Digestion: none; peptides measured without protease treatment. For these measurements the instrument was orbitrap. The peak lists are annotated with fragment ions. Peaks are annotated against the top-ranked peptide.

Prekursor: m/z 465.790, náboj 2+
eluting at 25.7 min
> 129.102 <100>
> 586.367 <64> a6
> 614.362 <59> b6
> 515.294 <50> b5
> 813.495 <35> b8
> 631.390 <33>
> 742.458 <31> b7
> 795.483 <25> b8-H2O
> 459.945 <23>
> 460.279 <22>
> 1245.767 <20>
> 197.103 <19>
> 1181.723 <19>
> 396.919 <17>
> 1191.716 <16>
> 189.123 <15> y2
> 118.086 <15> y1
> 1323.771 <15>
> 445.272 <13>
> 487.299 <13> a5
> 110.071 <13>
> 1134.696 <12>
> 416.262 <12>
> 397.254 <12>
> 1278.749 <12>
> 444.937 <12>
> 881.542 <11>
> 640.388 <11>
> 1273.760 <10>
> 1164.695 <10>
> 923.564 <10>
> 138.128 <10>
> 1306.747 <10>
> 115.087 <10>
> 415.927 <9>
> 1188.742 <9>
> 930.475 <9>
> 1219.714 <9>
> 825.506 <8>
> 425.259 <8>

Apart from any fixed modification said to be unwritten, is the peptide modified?
The answer is no.

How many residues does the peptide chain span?
Number of residues: 9.

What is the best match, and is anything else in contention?
SRSIAVKAV
Match confidence: secure

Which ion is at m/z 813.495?
Peak m/z 813.495 -> b8: the first 8 residues (SRSIAVKA), charge 1+.

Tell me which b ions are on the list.
b5, b6, b7 and b8.

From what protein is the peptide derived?
Intermembrane lipid transfer protein VPS13C (VPS13C, Q709C8), residues 1579 to 1587.